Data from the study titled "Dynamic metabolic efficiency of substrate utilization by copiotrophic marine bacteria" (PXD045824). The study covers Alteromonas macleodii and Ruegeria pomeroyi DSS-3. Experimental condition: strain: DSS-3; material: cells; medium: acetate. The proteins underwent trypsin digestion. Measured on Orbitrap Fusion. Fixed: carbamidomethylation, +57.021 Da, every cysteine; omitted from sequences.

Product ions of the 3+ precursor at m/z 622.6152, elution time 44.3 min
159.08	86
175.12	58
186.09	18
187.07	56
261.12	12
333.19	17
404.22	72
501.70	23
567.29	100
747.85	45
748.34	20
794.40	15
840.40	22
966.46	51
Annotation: y1 +R at 175.12; y3 +AS at 333.19; y4 +A at 404.22; y5 +Y at 567.29; y9 at 966.46; y14^2 at 747.85; b2 +DA at 187.07; a2 at 159.08; int. GQ at 186.09
Putative peptide: DAGQNNDGKGDNLYAASR
Certainty: good, 90%
Modified residues: none
Calculated mass: 1864.8300 Da
Precursor mass error: -3.3 ppm
Bonds covered: 7 of 17
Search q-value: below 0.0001
Species: Ruegeria pomeroyi
Precursor neutral mass: 1864.824 Da